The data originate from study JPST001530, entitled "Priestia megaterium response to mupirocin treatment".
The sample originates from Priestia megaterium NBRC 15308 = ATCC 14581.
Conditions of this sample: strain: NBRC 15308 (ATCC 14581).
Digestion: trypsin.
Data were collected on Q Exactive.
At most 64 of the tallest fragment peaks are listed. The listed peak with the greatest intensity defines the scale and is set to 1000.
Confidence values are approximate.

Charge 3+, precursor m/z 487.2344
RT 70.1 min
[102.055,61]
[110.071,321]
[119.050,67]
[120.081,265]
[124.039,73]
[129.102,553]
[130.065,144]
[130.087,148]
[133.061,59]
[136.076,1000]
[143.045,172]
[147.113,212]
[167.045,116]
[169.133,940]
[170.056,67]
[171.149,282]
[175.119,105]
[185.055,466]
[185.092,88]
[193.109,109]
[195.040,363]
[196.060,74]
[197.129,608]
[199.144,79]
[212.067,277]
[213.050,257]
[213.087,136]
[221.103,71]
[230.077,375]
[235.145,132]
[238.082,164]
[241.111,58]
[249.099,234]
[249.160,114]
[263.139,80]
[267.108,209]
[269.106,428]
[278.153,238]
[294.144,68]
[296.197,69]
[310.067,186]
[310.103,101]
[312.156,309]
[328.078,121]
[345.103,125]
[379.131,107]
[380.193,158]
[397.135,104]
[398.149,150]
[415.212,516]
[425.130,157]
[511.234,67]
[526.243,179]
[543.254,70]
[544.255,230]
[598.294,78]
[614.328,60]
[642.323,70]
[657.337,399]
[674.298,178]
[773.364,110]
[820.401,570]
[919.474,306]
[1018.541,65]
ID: DNDPVVYLEHMK
Match confidence: confident
Alternative assignments: none close
Theoretical neutral mass: 1458.6813 Da
Precursor error: +0.0 ppm
Share of listed intensity explained: 75%
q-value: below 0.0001
Organism: Priestia megaterium
Observed mass: 1458.681 Da
Stretches of unproven order: D1-N2
Ions assigned: 102.06 = imm(E), 110.07 = imm(H), 129.10 = y1-H2O, 130.09 = y1-NH3, 136.08 = imm(Y), 147.11 = y1, 169.13 = int. PV-CO, 171.15 = int. VV-CO, 185.09 = int. DP-CO, 197.13 = int. PV, 199.14 = int. VV, 212.07 = b2-H2O, 213.05 = b2-NH3, 213.09 = int. DP, 230.08 = b2, 235.15 = int. VY-CO, 241.11 = int. HM-CO, 249.10 = int. EH-H2O, 263.14 = int. VY, 267.11 = int. EH, 269.11 = int. HM, 278.15 = y2, 296.20 = int. PVV, 312.16 = int. DPV, 328.08 = b3-NH3, 345.10 = b3, 380.19 = int. LEH, 398.15 = int. EHM, 415.21 = y3, 425.13 = b4-NH3, 511.23 = int. LEHM, 526.24 = y4-H2O, 543.25 = int. YLEH, 544.26 = y4, 657.34 = y5, 820.40 = y6, 919.47 = y7, 1018.54 = y8